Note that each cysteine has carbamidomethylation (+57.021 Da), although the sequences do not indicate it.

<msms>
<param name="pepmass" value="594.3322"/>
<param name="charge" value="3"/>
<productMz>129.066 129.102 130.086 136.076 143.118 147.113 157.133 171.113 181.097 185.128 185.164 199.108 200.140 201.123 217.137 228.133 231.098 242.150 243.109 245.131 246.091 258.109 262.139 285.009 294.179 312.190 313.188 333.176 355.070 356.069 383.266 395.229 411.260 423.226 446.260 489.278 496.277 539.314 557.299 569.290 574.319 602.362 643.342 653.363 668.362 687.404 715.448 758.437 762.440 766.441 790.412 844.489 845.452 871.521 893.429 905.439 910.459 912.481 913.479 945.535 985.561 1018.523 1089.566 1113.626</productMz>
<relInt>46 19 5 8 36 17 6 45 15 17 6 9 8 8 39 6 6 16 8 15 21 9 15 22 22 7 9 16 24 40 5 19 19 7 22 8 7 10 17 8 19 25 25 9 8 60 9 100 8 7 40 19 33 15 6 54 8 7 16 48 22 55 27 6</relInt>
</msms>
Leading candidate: GAEPTLVQNLALQLADK
Confidence: 99%
Formula: C78H133N21O26; Theoretical neutral mass: 1779.9731 Da; Protein match: PCI domain-containing protein (NEMVEDRAFT_v1g20376, A7S347); Species: Nematostella vectensis; Precursor neutral mass: 1779.975 Da; Order not fixed by the main ion series: G1-A2, P4-L6
Fragment matches: 758.437 -> y7 | 687.404 -> y6 | 129.066 -> b2 | 985.561 -> y9 | 446.260 -> y4 | 294.179 -> internal PTL-H2O | 411.260 -> internal PTLV | 129.102 -> y1-H2O | 574.319 -> y5 | 147.113 -> y1 | 557.299 -> y5-NH3 | 333.176 -> y3 | 871.521 -> y8 | 262.139 -> y2 | 539.314 -> internal PTLVQ | 258.109 -> b3 | 653.363 -> internal PTLVQN | 313.188 -> internal ALQ | 668.362 -> b7 | 569.290 -> b6 | 910.459 -> b9 | 762.440 -> y14²⁺ | 312.190 -> internal PTL | 1113.626 -> y10 | 893.429 -> b9-NH3 | 130.086 -> y1-NH3

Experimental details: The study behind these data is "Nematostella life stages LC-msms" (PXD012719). organism=Nematostella vectensis. Digestion: trypsin. Source instrument: Q Exactive. Where isotope peaks gave a fragment's charge, it was converted to its singly charged m/z.